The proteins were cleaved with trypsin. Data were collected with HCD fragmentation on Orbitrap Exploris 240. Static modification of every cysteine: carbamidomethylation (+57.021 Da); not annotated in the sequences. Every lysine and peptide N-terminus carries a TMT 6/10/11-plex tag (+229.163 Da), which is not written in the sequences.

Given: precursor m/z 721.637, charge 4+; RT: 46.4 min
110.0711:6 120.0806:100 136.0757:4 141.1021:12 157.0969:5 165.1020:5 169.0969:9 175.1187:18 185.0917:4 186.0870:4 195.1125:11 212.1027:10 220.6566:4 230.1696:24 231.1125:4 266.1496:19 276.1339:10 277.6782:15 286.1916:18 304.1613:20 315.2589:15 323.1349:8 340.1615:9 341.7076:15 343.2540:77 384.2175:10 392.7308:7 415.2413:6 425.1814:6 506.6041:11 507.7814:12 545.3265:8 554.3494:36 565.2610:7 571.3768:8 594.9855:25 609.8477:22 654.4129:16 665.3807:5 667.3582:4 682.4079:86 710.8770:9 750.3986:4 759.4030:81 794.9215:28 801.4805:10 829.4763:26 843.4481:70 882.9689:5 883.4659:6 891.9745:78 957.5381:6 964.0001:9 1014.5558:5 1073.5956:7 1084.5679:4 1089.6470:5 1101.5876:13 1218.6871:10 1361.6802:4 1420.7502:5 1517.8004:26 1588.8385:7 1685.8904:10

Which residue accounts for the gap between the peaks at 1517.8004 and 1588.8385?
gap=71.0381; residue=alanine (A); residue mass=71.0371

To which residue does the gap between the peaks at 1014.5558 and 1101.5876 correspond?
The peaks are 87.0318 apart, matching serine (S) with residue mass 87.0320.

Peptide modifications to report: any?
No modification to report.

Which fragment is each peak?
120.08 Imm-F, 141.10 int. PA-CO, 157.10 int. SP-CO, 169.10 int. PA, 175.12 y1, 185.09 int. SP, 186.09 int. QG, 195.11 int. PP, 212.10 int. PN, 230.17 intact tag, 266.15 int. PPA, 276.13 int. QF, 304.16 y2, 315.26 a1, 340.16 int. PNQ, 343.25 b1, 506.60 y11(3+), 545.33 y7(2+), 554.35 b3, 565.26 int. PPAPSD, 594.99 y14(3+), 609.85 y8(2+), 654.41 a4, 665.38 b4-NH3, 667.36 y9(2+), 682.41 b4, 710.88 y10(2+), 750.40 y11-H2O(2+), 759.40 y11(2+), 794.92 y12(2+), 801.48 a5, 829.48 b5, 843.45 y13(2+), 882.97 y14-H2O(2+), 883.47 y14-NH3(2+), 891.97 y14(2+), 957.54 b6, 964.00 y16(2+), 1014.56 b7, 1073.60 a8, 1084.57 b8-NH3, 1089.65 y7, 1101.59 b8, 1218.69 y8, 1420.75 y10, 1517.80 y11, 1588.84 y12, 1685.89 y13

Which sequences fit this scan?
{"IPNQFQGSPPAPSDESVKIEER": "99%"}

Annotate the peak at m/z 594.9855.
The annotation at m/z 594.9855 is y14(3+), which stands for the last 14 residues (PPAPSDESVKIEER), charge 3+.

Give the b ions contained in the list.
b1, b3, b4, b5, b6, b7 and b8.

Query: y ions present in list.
y1, y2, y7, y8, y9, y10, y11, y12, y13, y14 and y16.